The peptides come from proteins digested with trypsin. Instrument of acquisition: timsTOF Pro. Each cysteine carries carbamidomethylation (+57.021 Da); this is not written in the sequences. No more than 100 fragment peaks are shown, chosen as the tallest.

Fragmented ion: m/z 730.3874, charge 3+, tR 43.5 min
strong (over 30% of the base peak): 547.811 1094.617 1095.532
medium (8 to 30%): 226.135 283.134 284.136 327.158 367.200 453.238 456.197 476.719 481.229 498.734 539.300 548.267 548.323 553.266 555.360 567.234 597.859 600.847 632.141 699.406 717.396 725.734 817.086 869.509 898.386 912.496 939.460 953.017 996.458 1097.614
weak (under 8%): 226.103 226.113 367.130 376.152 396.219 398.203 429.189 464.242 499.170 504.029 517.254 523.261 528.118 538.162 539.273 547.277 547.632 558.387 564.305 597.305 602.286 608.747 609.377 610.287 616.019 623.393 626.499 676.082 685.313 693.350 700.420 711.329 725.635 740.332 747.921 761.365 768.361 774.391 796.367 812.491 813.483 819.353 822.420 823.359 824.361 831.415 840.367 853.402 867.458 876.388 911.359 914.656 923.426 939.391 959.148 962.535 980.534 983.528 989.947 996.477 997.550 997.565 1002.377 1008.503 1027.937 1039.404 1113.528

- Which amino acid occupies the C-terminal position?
  Arginine, i.e. R.

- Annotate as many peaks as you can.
  m/z 555.360: y5
m/z 699.406: y7
m/z 812.491: y8
m/z 869.509: y9
m/z 997.565: y10
m/z 1094.617: y11
m/z 547.811: y11^2
m/z 553.266: b6
m/z 610.287: b7
m/z 840.367: b9
m/z 996.477: b11
m/z 498.734: b11^2
m/z 1095.532: b12
m/z 548.267: b12^2
m/z 774.391: b17^2
m/z 980.534: y10-NH3
m/z 539.300: y11-NH3^2
m/z 717.396: y15-NH3^2
m/z 283.134: internal PQG
m/z 396.219: internal PQGL
m/z 453.238: internal PQGLG

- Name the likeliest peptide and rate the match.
  SHGLASGETVGVPQGLGSPGLIR (confidence 99%)

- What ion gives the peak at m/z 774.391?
  m/z 774.391 corresponds to b17^2, i.e. the first 17 residues (SHGLASGETVGVPQGLG), charge 2+.